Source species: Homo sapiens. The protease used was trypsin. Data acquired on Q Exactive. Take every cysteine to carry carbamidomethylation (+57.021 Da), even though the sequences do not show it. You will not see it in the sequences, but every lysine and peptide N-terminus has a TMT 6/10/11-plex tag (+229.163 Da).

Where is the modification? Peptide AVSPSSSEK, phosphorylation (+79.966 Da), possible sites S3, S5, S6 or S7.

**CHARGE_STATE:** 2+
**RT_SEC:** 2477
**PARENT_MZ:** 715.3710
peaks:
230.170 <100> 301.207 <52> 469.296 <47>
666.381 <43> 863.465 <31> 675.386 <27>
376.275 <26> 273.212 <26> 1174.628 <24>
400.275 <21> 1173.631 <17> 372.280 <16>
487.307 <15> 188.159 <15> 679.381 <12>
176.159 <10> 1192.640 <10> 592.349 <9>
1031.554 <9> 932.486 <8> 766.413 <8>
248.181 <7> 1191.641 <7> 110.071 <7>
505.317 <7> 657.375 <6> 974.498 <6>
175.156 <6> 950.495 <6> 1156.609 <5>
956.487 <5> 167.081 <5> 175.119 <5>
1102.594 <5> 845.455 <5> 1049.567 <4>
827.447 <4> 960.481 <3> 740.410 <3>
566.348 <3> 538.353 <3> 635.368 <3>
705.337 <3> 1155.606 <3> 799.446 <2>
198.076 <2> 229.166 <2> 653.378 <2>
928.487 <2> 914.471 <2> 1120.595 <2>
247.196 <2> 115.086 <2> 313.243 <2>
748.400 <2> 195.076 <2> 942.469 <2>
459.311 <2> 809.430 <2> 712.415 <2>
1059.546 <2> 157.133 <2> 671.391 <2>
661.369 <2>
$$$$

Checked against y5 at 766.413 and y6 at 863.465: S3 fits, no fit for S5. S3, not S6, is consistent with y4 at 679.381, y5 at 766.413 and y6 at 863.465. When tested against y3 at 592.349, y4 at 679.381 and y6 at 863.465, the placement at S3 holds and the placement at S7 does not. The modification is placed on S3, which gives AVS[Phospho]PSSSEK.

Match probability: 99%
Fragment ions:
mz,ion
230.17,cleaved tag
273.21,a1
301.21,b1
372.28,a2
376.28,y1
400.28,b2
469.30,b3-H3PO4
487.31,y2-H2O
505.32,y2
566.35,b4-H3PO4
592.35,y3
653.38,b5-H3PO4
661.37,y4-H2O
666.38,precursor-H3PO4++
679.38,y4
740.41,b6-H3PO4
748.40,y5-H2O
766.41,y5
827.45,b7-H3PO4
845.46,y6-H2O
863.47,y6
932.49,y7-H3PO4
956.49,b8-H3PO4
1031.55,y8-H3PO4